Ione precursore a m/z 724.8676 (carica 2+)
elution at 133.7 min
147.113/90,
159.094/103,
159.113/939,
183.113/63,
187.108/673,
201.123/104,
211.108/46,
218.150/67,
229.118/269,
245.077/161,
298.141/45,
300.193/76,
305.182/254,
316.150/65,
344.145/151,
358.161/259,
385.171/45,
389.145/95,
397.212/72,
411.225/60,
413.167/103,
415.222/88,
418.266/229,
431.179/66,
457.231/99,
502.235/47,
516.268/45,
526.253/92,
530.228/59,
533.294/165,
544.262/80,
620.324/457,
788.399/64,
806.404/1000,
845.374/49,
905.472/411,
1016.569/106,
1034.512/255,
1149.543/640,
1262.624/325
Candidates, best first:
- SVIDEVWSDLSAK	0.99
Mods: none
Share of listed intensity explained: 93%
Backbone bonds with an ion: 11 of 12
Neutral mass: 1447.721 Da
Order not fixed by the main ion series: S1-V2
Peak labels:
- y1, 147.113
- y2, 218.150
- y3, 305.182
- y4, 418.266
- y5, 533.294
- y6, 620.324
- y7, 806.404
- y8, 905.472
- y9, 1034.512
- y10, 1149.543
- y11, 1262.624
- b2, 187.108
- b3, 300.193
- b4, 415.222
- b5, 544.262
- y2-NH3, 201.123
- y5-NH3, 516.268
- y7-H2O, 788.399
- b4-H2O, 397.212
- b5-H2O, 526.253
- a2, 159.113
- internal ID, 229.118
- internal DE, 245.077
- internal SDL-H2O, 298.141
- internal SDL, 316.150
- internal DEV, 344.145
- internal IDE, 358.161
- internal WSD, 389.145
- internal VIDE, 457.231
- internal DEVW, 530.228
- immonium W, 159.094

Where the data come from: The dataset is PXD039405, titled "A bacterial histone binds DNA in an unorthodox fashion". Digestion protease: trypsin. Spectra were acquired by HCD fragmentation.